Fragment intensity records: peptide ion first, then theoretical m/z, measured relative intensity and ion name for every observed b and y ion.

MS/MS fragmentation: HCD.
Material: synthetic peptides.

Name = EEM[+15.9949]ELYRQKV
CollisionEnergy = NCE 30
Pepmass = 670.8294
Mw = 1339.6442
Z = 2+
246.181:51.8 y2
259.092:71.1 b2
406.128:30.1 b3
530.341:41.0 y4
541.787:68.7 y8++
606.308:20.5 y9++
612.290:43.4 b9++
693.404:100.0 y5
806.488:63.9 y6
935.531:60.3 y7
967.419:24.1 b7
1095.478:24.1 b8

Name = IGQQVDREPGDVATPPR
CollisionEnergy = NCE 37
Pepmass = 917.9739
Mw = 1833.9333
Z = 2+
171.113:8.8 b2
175.119:29.4 y1
272.172:5.9 y2
299.171:17.7 b3
369.224:64.7 y3
427.230:11.8 b4
470.272:8.8 y4
541.309:8.8 y5
597.815:73.5 y11++
640.378:100.0 y6
797.426:14.7 b7
909.479:88.2 y9
926.469:17.7 b8
1038.521:17.7 y10
1195.570:82.4 b11
1294.639:5.9 b12
1365.676:8.8 b13
1466.723:8.8 b14

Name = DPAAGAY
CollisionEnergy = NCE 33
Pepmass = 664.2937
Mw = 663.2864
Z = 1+
182.081:10.0 y1
213.087:31.0 b2
253.118:9.0 y2
284.124:100.0 b3
310.140:8.0 y3
355.161:30.0 b4
381.177:14.0 y4
412.183:48.0 b5
483.220:36.0 b6

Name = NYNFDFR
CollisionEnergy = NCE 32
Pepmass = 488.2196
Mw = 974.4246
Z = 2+
175.119:11.0 y1
278.114:14.0 b2
322.187:100.0 y2
392.156:2.0 b3
437.214:13.0 y3
584.283:24.0 y4
698.326:73.0 y5
861.389:7.0 y6

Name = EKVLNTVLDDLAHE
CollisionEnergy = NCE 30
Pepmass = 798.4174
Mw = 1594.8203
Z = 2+
148.060:65.2 y1
258.145:43.5 b2
285.119:100.0 y2
356.156:21.7 y3
357.213:91.3 b3
469.241:34.8 y4
470.297:26.1 b4
584.267:21.7 y5
699.294:17.4 y6
724.891:21.7 b13++
733.896:17.4 y13++
812.378:69.6 y7
911.447:39.1 y8
1012.495:43.5 y9
1126.537:60.9 y10
1239.622:73.9 y11
1338.690:30.4 y12

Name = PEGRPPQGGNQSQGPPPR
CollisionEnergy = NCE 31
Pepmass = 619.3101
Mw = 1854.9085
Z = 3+
175.119:4.0 y1
227.103:26.0 b2
233.642:16.0 y4++
262.153:3.0 y5++
269.143:2.0 b5++
272.172:12.0 y2
284.124:2.0 b3
317.669:4.0 b6++
326.182:3.0 y6++
369.224:19.0 y3
369.698:1.0 y7++
381.698:12.0 b7++
410.209:4.0 b8++
433.728:2.0 y8++
438.720:7.0 b9++
440.225:28.0 b4
466.277:51.0 y4
490.749:1.0 y9++
495.741:22.0 b10++
523.299:98.0 y5
537.278:4.0 b5
547.771:2.0 y11++
559.771:33.0 b11++
603.286:27.0 b12++
611.800:11.0 y12++
634.331:8.0 b6
651.357:44.0 y6
660.326:4.0 y13++
667.316:16.0 b13++
695.827:15.0 b14++
708.853:25.0 y14++
738.389:53.0 y7
744.353:5.0 b15++
762.389:11.0 b7
786.903:3.0 y15++
792.879:2.0 b16++
815.414:98.0 y16++
819.411:6.0 b8
866.448:9.0 y8
876.432:10.0 b9
879.935:100.0 y17++
980.491:3.0 y9
990.475:12.0 b10
1037.512:2.0 y10
1094.534:7.0 y11
1118.534:5.0 b11
1205.566:3.0 b12
1333.624:1.0 b13
1390.646:2.0 b14

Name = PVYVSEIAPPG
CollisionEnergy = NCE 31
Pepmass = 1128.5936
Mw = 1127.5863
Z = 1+
173.092:18.0 y2
197.128:28.0 b2
270.145:69.0 y3
360.192:100.0 b3
459.260:64.0 b4
546.292:20.0 b5
675.335:74.0 b6
788.419:38.0 b7
859.456:24.0 b8

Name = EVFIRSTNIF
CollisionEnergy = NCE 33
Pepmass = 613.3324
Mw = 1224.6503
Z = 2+
229.118:25.0 b2
376.187:11.0 b3
737.394:100.0 y6
833.452:1.0 b7
850.478:36.0 y7
997.547:43.0 y8

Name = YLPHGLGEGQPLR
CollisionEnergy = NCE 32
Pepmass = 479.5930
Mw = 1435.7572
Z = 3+
175.119:22.0 y1
193.132:16.0 y3++
277.155:14.0 b2
288.203:7.0 y2
385.256:100.0 y3
511.266:2.0 b4
513.314:4.0 y4
532.286:38.0 y10++
568.288:4.0 b5
570.336:24.0 y5
580.812:16.0 y11++
637.354:2.0 y12++
681.372:4.0 b6
699.378:3.0 y6
738.393:4.0 b7
756.400:13.0 y7
867.436:4.0 b8
869.484:5.0 y8
924.457:4.0 b9
926.505:27.0 y9
1063.564:2.0 y10

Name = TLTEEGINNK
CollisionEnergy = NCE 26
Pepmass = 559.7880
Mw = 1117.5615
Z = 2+
147.113:5.0 y1
215.139:39.0 b2
261.156:3.0 y2
316.187:6.0 b3
375.199:10.0 y3
445.229:2.0 b4
452.722:13.0 y8++
488.283:2.0 y4
509.264:3.0 y9++
545.304:18.0 y5
574.272:2.0 b5
674.347:23.0 y6
803.389:19.0 y7
904.437:100.0 y8
972.463:2.0 b9

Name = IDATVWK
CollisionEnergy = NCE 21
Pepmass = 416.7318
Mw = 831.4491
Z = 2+
147.113:3.0 y1
229.118:40.0 b2
300.155:4.0 b3
333.192:10.0 y2
432.261:5.0 y3
533.308:10.0 y4
604.345:69.0 y5
719.372:100.0 y6

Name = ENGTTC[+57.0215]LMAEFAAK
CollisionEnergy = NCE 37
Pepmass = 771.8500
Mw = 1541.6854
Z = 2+
147.113:49.0 y1
218.150:64.0 y2
244.093:23.0 b2
289.187:65.0 y3
301.114:13.0 b3
402.162:5.0 b4
436.255:100.0 y4
565.298:46.0 y5
636.335:81.0 y6
767.376:81.0 y7
880.460:52.0 y8
1040.490:42.0 y9
1141.538:27.0 y10
1242.586:6.0 y11
1299.607:11.0 y12

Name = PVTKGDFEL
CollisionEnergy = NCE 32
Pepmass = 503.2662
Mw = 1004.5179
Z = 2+
132.102:95.0 y1
197.128:78.0 b2
242.150:2.0 b5++
261.145:6.0 y2
298.176:22.0 b3
299.663:12.0 b6++
373.198:22.0 b7++
405.206:1.0 y7++
426.271:13.0 b4
437.719:39.0 b8++
483.293:8.0 b5
598.320:36.0 b6
708.356:19.0 y6
745.388:45.0 b7
809.404:100.0 y7
874.430:48.0 b8
908.472:46.0 y8